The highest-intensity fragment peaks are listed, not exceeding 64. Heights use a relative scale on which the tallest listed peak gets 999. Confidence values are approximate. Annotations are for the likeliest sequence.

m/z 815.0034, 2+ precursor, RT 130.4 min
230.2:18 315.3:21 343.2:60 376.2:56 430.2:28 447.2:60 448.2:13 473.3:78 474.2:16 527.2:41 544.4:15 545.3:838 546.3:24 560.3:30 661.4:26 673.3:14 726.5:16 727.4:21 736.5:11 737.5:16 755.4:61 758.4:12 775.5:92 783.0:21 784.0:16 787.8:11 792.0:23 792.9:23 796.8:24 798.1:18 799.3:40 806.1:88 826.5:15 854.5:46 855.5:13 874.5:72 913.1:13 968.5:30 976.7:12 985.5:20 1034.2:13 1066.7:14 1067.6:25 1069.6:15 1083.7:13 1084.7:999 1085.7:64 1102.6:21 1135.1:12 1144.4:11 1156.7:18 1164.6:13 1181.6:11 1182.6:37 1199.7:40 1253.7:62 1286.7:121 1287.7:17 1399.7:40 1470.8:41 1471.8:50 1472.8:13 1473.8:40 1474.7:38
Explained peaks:
m/z 315.3: a1
m/z 343.2: b1
m/z 376.2: y1
m/z 447.2: y2
m/z 448.2: y2 iso1
m/z 527.2: b3-H2O
m/z 545.3: b3
m/z 546.3: b3 iso1
m/z 560.3: y3
m/z 661.4: y4
m/z 727.4: a5
m/z 755.4: b5
m/z 775.5: y5
m/z 806.1: p-H2O++
m/z 854.5: b6
m/z 855.5: b6 iso1
m/z 874.5: y6
m/z 968.5: b7
m/z 1067.6: y8-NH3
m/z 1084.7: y8
m/z 1085.7: y8 iso1
m/z 1199.7: y9
m/z 1253.7: b10
m/z 1286.7: y10
m/z 1287.7: y10 iso1
Putative IDs:
1. [TMT6plex]-LSDPIVNTLAK[TMT6plex] 99%
Bond coverage: 9 of 10; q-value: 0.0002; Measured neutral mass: 1627.992 Da; Order taken from the database: P4-I5

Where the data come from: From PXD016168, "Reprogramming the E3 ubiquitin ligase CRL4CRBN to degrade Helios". Sample: Homo sapiens. Digestion protease: trypsin. Note that the data were acquired on Orbitrap Fusion Lumos with CID fragmentation. Fragment m/z values are accurate only to about 0.5.